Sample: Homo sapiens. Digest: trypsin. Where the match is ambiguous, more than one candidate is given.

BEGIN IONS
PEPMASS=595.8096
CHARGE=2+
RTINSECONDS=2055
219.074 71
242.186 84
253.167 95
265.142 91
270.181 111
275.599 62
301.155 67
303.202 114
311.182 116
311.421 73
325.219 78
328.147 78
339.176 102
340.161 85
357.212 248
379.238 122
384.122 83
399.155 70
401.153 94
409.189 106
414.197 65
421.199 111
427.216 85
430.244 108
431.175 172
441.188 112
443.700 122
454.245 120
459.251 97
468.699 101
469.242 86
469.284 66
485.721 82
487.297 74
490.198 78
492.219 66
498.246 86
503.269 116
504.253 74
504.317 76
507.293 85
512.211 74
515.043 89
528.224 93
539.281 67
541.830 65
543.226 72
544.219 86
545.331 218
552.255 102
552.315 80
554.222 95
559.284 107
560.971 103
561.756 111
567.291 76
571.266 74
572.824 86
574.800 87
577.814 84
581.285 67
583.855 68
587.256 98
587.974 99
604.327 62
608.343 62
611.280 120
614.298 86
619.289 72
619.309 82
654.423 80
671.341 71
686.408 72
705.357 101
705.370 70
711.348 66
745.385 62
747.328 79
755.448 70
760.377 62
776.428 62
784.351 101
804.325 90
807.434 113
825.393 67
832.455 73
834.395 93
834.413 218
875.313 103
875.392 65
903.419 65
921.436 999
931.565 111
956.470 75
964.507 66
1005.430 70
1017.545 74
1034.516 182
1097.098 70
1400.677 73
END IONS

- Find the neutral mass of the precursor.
  Neutral mass: 1189.605 Da; formula: (m/z − 1.00728) × 2.

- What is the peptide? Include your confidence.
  {"(cam)-VLSEC(cam)IEGVK": "85%", "something unlisted": "15%"}

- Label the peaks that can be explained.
  921.44 y8
357.21 b3
545.33 y5
1034.52 y9
303.20 y3
270.18 b2
409.19 y7-NH3^2
705.36 y6
834.40 y7
242.19 a2
490.20 internal LSEC(cam)
903.42 y8-H2O

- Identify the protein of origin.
  Probable helicase with zinc finger domain (HELZ, P42694), residues 252 to 261.

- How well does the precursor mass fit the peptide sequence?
  By calculation the m/z is 595.8079, which means an error of +2.8 ppm.

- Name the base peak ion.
  Ion: y8. m/z: 921.436. Corresponds to the last 8 residues (SECIEGVK), charge 1+.